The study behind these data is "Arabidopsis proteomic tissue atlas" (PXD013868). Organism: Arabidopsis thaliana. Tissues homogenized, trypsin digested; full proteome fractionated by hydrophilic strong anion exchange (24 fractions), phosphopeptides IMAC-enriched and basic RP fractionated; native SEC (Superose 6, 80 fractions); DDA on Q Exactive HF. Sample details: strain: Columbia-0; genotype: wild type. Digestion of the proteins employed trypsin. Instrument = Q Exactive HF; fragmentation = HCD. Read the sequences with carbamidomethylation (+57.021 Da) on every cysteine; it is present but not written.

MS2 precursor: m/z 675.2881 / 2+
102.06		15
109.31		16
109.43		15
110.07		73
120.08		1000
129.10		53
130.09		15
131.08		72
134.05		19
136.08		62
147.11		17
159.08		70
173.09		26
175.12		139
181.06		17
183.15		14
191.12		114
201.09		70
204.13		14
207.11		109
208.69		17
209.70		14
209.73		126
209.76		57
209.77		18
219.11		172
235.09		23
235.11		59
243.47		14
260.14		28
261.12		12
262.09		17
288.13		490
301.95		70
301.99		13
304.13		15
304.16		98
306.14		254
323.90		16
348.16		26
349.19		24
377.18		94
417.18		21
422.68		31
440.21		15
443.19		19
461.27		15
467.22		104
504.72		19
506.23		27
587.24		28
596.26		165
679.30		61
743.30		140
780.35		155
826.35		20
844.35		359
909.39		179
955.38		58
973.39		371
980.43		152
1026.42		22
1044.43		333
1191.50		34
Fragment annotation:
- y1 +R, 175.12
- y2 +E, 304.16
- y3 +Y, 467.22
- y4 +E, 596.26
- y5 +M(+15.99), 743.30
- y6 +T, 844.35
- y6++, 422.68
- y7 +E, 973.39
- y8 +A, 1044.43
- y9 +F, 1191.50
- b2 +AS, 159.08
- b3 +F, 306.14
- b4 +A, 377.18
- b5 +E, 506.23
- y5-CH4SO, 679.30
- y6-CH4SO, 780.35
- y6-H2O, 826.35
- y7-CH4SO, 909.39
- y7-H2O, 955.38
- y8-CH4SO, 980.43
- y8-H2O, 1026.42
- y9-H2O++, 587.24
- b3-H2O, 288.13
- a2, 131.08
- a4, 349.19
- internal AE-CO, 173.09
- internal FA-CO, 191.12
- internal AE, 201.09
- internal SF-CO, 207.11
- internal FA, 219.11
- internal SF, 235.11
- internal FAE, 348.16
- immonium E, 102.06
- immonium F, 120.08
- immonium Y, 136.08
Rank 1: ASFAETM(+15.99)EYER
Confidence: 99%
Modifications: oxidation on M7 | Error: +0.8 ppm | Matched intensity: 87% | Bonds covered: 9 of 10 | Residues whose order the peaks leave open: A1-S2